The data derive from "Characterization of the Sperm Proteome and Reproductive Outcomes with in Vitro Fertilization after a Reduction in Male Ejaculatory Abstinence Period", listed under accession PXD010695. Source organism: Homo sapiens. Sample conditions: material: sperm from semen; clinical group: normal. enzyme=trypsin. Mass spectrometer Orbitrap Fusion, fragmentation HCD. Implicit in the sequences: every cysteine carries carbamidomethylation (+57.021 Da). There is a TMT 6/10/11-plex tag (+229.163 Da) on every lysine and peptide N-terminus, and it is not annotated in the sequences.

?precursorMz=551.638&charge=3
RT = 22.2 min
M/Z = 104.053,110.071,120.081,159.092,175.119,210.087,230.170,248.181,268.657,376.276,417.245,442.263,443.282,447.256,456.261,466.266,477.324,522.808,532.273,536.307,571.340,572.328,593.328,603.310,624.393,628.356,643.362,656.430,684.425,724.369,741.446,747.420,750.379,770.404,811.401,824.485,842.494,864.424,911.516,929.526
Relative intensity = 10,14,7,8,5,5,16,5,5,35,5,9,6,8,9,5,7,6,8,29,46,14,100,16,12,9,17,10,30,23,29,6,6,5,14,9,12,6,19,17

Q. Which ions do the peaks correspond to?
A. y1 376.276, y2 536.307, y2++ 268.657, y3 593.328, y4 724.369, y5 811.401, b4 571.340, b5 684.425, b6 741.446, b7 842.494, b8 929.526, b7-H2O 824.485, b8-H2O 911.516, a5 656.430, imm. M 104.053, intact tag 230.170

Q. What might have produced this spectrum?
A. LNGGLGTSMGCK
Conf.: strong, 90%

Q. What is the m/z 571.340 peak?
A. m/z 571.340 is b4: the first 4 residues (LNGG), charge 1+.

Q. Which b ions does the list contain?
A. b4, b5, b6, b7 and b8.

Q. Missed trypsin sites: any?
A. Zero missed sites.